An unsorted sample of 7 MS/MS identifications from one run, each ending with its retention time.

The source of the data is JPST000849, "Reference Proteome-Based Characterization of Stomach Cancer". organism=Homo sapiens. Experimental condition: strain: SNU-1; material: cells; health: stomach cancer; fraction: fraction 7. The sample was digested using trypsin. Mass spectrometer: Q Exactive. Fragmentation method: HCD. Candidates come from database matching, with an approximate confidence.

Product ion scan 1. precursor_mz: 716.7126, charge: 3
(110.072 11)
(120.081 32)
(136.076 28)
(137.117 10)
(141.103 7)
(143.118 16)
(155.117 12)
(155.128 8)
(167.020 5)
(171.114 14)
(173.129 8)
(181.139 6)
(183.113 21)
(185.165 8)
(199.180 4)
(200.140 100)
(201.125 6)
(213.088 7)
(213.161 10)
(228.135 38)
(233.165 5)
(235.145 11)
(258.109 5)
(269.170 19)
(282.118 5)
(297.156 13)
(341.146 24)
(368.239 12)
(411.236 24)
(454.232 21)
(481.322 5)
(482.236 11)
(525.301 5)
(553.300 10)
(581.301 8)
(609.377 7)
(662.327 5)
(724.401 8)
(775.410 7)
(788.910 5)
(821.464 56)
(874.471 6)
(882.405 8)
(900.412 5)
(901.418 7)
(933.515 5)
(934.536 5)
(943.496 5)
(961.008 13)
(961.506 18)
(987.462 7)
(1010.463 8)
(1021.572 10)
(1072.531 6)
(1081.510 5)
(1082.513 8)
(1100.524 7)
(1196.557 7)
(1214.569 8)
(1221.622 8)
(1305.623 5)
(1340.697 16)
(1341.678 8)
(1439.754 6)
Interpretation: NLSLSGHVGFDSLPDQLVNK(+8.01) - almost certain, 99%
Matched peaks: 110.072 = imm(H), 120.081 = imm(F), 137.117 = y1-18, 155.128 = y1, 173.129 = LS-28 internal, 183.113 = LS-18 internal, 185.165 = LV-28 internal, 200.140 = a2, 201.125 = LS internal, 213.088 = PD internal, 213.161 = LV internal, 228.135 = b2, 269.170 = y2, 282.118 = SGH internal, 297.156 = b3-18, 341.146 = PDQ internal, 368.239 = y3, 411.236 = y7(2+), 454.232 = LPDQ internal, 481.322 = y4, 553.300 = PDQLV internal, 609.377 = y5, 662.327 = y12-17(2+), 724.401 = y6, 788.910 = y14(2+), 821.464 = y7, 934.536 = y8, 961.008 = y18(2+), 961.506 = y18(2+) iso1, 1021.572 = y9, 1196.557 = b12-18, 1214.569 = b12, 1340.697 = y12, 1439.754 = y13
Recorded at 96.8 min

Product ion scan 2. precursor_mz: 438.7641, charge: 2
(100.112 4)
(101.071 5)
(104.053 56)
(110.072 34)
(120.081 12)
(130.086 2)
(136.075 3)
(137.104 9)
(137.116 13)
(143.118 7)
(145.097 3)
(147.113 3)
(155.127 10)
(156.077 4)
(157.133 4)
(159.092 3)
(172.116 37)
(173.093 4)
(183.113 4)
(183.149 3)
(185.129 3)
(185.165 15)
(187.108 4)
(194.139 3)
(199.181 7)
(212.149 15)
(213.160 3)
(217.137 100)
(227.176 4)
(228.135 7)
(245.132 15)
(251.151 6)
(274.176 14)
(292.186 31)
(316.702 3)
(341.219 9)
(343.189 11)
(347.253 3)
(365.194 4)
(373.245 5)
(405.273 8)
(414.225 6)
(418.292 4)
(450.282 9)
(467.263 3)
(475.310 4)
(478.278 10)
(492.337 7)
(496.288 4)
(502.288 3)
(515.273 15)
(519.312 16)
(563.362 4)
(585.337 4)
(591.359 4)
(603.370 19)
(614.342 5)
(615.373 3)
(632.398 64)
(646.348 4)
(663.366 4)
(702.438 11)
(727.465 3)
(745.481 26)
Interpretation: MLLNLHK(+8.01) - almost certain, 99%
Matched peaks: 104.053 = imm(M), 110.072 = imm(H), 137.116 = y1-18, 155.127 = y1, 199.181 = LL-28 internal, 217.137 = a2, 227.176 = LL internal, 228.135 = LN internal, 245.132 = b2, 251.151 = LH internal, 274.176 = y2-18, 292.186 = y2, 316.702 = y5(2+), 341.219 = LLN internal, 365.194 = NLH internal, 373.245 = y6(2+), 405.273 = y3, 478.278 = LNLH internal, 502.288 = y4-17, 519.312 = y4, 585.337 = b5, 615.373 = y5-17, 632.398 = y5, 745.481 = y6
Recorded at 44.1 min

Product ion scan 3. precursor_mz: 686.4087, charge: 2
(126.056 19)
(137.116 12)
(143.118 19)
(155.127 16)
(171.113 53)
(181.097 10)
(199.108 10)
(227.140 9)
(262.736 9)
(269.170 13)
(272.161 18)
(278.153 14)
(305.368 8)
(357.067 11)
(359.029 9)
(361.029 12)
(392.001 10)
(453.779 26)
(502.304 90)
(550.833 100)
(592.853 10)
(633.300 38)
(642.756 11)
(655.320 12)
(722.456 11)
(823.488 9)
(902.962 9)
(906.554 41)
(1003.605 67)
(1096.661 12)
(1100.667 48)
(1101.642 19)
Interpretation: VATPPPSVLQLNK(+8.01) - almost certain, 99%
Matched peaks: 137.116 = y1-18, 143.118 = a2, 155.127 = y1, 171.113 = b2, 181.097 = TP-18 internal, 199.108 = TP internal, 269.170 = y2, 272.161 = b3, 453.779 = y8(2+), 502.304 = y9(2+), 550.833 = y10(2+), 906.554 = y8, 1003.605 = y9, 1100.667 = y10
Recorded at 63.2 min

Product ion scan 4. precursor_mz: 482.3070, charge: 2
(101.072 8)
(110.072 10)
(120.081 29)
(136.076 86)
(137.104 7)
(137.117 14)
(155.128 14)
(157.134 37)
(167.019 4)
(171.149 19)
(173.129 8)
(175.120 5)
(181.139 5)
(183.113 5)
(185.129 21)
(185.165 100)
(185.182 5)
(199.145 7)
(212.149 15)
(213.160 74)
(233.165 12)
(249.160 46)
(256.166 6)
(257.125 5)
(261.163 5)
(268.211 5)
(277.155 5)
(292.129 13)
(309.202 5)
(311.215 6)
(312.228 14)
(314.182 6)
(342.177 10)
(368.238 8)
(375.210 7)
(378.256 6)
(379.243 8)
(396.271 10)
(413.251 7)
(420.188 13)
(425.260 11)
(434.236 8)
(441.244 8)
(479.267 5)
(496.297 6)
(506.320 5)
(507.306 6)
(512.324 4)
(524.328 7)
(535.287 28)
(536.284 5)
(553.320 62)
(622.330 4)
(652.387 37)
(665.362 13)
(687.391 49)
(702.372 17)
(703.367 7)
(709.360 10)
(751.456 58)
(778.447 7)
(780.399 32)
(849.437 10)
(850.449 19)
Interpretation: LVVVGAGGVGK(+8.01) - almost certain, 99%
Matched peaks: 137.117 = y1-18, 155.128 = y1, 185.165 = a2, 212.149 = y2, 213.160 = b2, 256.166 = VVG internal, 311.215 = y3, 312.228 = b3, 368.238 = y4, 425.260 = y5, 479.267 = y6-17, 496.297 = y6, 553.320 = y7, 652.387 = y8, 751.456 = y9
Recorded at 41.3 min

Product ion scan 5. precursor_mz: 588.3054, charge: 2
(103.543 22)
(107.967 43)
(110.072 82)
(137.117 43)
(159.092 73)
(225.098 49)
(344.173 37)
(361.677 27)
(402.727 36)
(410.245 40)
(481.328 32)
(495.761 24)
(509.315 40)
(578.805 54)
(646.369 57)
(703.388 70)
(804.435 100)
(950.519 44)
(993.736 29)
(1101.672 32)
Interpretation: GAGWTGHVAGTR(+6.02) - almost certain, 99%
Matched peaks: 110.072 = imm(H), 159.092 = imm(W), 402.727 = y8(2+), 410.245 = y4, 495.761 = y9(2+), 509.315 = y5, 646.369 = y6, 703.388 = y7, 804.435 = y8
Recorded at 25.3 min

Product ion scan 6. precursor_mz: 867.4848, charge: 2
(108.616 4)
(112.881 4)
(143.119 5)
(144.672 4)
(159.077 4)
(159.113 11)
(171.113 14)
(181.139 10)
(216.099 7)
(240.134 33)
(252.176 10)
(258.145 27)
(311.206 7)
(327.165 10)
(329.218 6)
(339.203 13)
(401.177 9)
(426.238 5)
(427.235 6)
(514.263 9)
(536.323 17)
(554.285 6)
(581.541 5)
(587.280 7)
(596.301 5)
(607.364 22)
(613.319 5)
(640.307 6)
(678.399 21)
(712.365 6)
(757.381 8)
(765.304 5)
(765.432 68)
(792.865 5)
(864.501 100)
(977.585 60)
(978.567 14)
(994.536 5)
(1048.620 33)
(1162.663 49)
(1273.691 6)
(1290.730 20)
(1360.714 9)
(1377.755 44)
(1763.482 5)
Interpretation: VASVSQNAIVSAAGNIAR(+6.02) - almost certain, 99%
Matched peaks: 143.119 = a2, 159.077 = AS internal, 171.113 = b2, 181.139 = y1, 216.099 = SQ internal, 240.134 = b3-18, 252.176 = y2, 258.145 = b3, 339.203 = b4-18, 401.177 = SQNA internal, 426.238 = b5-18, 536.323 = y5, 607.364 = y6, 678.399 = y7, 757.381 = b8, 765.432 = y8, 864.501 = y9, 977.585 = y10, 1048.620 = y11, 1162.663 = y12, 1273.691 = y13-17, 1290.730 = y13, 1377.755 = y14
Recorded at 80.0 min

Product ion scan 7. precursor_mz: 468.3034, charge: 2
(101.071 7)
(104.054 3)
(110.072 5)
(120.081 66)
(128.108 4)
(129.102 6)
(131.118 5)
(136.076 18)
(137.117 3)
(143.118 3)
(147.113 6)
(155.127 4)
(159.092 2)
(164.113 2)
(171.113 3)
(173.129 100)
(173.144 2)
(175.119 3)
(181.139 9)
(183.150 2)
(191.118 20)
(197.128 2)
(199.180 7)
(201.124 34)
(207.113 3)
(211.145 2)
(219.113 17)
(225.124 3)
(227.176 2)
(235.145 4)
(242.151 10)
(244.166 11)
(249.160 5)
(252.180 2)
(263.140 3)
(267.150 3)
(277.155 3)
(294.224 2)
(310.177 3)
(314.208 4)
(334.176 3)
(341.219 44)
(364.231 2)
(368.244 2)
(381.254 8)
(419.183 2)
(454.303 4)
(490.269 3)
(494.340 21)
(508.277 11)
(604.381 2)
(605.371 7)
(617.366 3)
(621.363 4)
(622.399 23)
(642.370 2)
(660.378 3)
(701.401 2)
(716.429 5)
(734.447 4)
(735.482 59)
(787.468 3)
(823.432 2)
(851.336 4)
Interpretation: TVLQLSLR(+6.02) - almost certain, 99%
Matched peaks: 101.071 = imm(Q), 164.113 = y1-17, 173.129 = a2, 181.139 = y1, 201.124 = b2, 242.151 = LQ internal, 294.224 = y2, 314.208 = b3, 341.219 = VLQ internal, 364.231 = y3-17, 368.244 = y6(2+), 381.254 = y3, 454.303 = VLQL internal, 494.340 = y4, 605.371 = y5-17, 622.399 = y5, 735.482 = y6
Recorded at 67.7 min